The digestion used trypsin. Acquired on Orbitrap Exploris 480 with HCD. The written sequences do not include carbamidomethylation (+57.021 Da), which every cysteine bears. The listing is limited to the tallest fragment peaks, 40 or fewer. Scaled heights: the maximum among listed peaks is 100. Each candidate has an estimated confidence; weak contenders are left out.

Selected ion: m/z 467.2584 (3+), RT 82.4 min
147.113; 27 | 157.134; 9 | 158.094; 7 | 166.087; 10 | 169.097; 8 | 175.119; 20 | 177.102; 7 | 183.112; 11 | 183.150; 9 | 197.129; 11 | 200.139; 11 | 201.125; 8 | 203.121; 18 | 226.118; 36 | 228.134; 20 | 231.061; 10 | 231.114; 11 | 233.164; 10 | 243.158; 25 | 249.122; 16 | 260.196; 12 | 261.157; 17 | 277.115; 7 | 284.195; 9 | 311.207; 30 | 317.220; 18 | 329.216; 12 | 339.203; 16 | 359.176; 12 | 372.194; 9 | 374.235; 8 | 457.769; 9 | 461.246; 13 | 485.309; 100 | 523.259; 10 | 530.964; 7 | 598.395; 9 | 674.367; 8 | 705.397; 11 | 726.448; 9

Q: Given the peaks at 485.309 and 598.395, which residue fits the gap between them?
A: A residue mass of 113.084, that of leucine or isoleucine (L/I), matches the observed gap of 113.086.

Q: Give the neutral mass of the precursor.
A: In daltons, 1398.753, from (m/z − 1.00728) × 3.

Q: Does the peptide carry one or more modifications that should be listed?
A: None to report.

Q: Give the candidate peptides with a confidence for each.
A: AGVMVTDGALPAGIK (confidence 99%)

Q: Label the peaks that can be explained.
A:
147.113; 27 y1 | 157.134; 9 n/a | 158.094; 7 n/a | 166.087; 10 n/a | 169.097; 8 n/a | 175.119; 20 n/a | 177.102; 7 n/a | 183.112; 11 n/a | 183.150; 9 n/a | 197.129; 11 n/a | 200.139; 11 a3 | 201.125; 8 n/a | 203.121; 18 n/a | 226.118; 36 int. PAG | 228.134; 20 b3 | 231.061; 10 n/a | 231.114; 11 n/a | 233.164; 10 n/a | 243.158; 25 y5++ | 249.122; 16 n/a | 260.196; 12 y2 | 261.157; 17 n/a | 277.115; 7 n/a | 284.195; 9 n/a | 311.207; 30 n/a | 317.220; 18 y3 | 329.216; 12 n/a | 339.203; 16 int. GALP | 359.176; 12 b4 | 372.194; 9 n/a | 374.235; 8 n/a | 457.769; 9 n/a | 461.246; 13 n/a | 485.309; 100 y5 | 523.259; 10 n/a | 530.964; 7 n/a | 598.395; 9 y6 | 674.367; 8 n/a | 705.397; 11 n/a | 726.448; 9 y8

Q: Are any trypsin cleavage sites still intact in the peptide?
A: No.

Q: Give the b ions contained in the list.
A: b3 and b4.